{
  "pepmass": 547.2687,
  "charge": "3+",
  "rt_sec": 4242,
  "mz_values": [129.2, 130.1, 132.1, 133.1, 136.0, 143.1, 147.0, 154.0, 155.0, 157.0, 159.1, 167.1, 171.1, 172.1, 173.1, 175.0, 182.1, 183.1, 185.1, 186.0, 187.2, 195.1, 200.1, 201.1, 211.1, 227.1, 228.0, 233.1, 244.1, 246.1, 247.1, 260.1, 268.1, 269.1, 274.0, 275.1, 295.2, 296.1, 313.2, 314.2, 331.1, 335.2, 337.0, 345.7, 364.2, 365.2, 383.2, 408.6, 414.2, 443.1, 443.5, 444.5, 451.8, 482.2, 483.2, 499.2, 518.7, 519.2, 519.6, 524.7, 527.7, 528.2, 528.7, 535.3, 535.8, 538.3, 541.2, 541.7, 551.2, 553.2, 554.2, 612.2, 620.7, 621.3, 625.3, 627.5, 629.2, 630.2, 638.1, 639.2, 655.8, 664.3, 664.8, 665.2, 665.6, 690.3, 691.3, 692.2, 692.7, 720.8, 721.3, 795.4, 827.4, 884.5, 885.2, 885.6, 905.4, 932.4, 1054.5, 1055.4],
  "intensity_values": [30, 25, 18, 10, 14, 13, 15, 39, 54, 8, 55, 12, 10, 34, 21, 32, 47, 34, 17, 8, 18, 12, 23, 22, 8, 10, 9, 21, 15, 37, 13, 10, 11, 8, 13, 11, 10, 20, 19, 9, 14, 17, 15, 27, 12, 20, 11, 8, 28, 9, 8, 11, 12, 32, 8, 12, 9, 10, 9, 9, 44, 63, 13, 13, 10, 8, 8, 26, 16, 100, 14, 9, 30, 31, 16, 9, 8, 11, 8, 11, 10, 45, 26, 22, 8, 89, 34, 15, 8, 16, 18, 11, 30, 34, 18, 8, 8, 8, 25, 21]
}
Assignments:
m/z 159.1: immonium W
m/z 172.1: a2
m/z 175.0: y1
m/z 182.1: b2-H2O
m/z 200.1: b2
m/z 295.2: b3-H2O
m/z 313.2: b3
m/z 335.2: y2
m/z 383.2: b4-NH3
m/z 408.6: y10-NH3 3+
m/z 414.2: y6 2+ or y10 3+
m/z 482.2: y3
m/z 483.2: y3 M+1
m/z 528.2: y9 2+
m/z 535.3: y4-H2O or b10-H2O 2+
m/z 553.2: y4
m/z 554.2: y4 M+1
m/z 621.3: y10 2+
m/z 625.3: b6-H2O
m/z 664.3: y11 2+
m/z 690.3: y5
m/z 691.3: y5 M+1
m/z 720.8: y12 2+
m/z 827.4: y6
m/z 884.5: y7
m/z 932.4: b9-H2O
m/z 1054.5: y9
m/z 1055.4: y9 M+1
Leading candidate: QALSWGLGHHAFC(+57.02)R, 99%
Modifications: carbamidomethylation on C13
Backbone bonds with an ion: 11 of 13
Protein match: Coagulation factor XII (F12, Q80YC5)
Residues: 254-267
Order not shown by the fragments: Q1-A2, G6-L7

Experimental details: This sample is of Mus musculus origin. Cleaved with trypsin. MS2 resolution: low (0.5 m/z tolerance).